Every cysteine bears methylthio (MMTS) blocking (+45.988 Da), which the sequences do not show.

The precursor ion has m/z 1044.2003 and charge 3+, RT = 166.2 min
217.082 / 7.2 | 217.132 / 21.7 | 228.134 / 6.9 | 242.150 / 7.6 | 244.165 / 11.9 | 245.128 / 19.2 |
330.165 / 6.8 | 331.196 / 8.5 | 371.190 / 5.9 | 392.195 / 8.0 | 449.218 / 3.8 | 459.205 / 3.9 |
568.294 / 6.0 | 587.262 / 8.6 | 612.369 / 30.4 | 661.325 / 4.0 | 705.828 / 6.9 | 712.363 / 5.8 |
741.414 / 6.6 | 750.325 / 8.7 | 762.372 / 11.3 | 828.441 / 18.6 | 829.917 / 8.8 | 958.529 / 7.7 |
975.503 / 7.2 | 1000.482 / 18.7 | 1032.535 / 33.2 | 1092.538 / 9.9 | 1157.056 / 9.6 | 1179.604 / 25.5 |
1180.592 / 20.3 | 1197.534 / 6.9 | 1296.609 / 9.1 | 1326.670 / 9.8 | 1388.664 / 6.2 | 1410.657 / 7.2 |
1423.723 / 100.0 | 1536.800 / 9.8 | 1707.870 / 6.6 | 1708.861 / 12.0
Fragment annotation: b2 at 217.082 | int(PF-CO) at 217.132 | int(NL) at 228.134 | y2 at 244.165 | int(PF) at 245.128 | b3 at 330.165 | y3 at 331.196 | int(IEQ) at 371.190 | int(PFF) at 392.195 | int(PFFG) at 449.218 | b4 at 459.205 | b5 at 587.262 | y6 at 612.369 | b12²⁺ at 705.828 | y13²⁺ at 712.363 | y7 at 741.414 | b6 at 750.325 | b13²⁺ at 762.372 | y8 at 828.441 | y18-H2O²⁺ at 958.529 | y9 at 975.503 | y10 at 1032.535 | y11 at 1179.604 | b10 at 1197.534 | b11 at 1296.609 | y12 at 1326.670 | b12 at 1410.657 | y13 at 1423.723 | y14 at 1536.800 | b15 at 1707.870 | b15 13C at 1708.861
Peptide candidates:
1. TDIEQYKN(deam)GFVNLALPFFGFSEPIASPK - 90%
Matched intensity: 83%
Backbone bonds with an ion: 20 of 27
Taxon: Saccharomyces cerevisiae
Order not shown by the fragments: T1-D2, K7-F10, P23-A25, P27-K28

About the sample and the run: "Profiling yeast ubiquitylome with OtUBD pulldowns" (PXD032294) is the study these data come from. The sample was obtained from Saccharomyces cerevisiae. Sample details: material: whole cell lysate, affinity pulldown eluate; medium: YPD; time: mid-exponential phase. Digestion: trypsin. Instrument for these spectra: Q Exactive.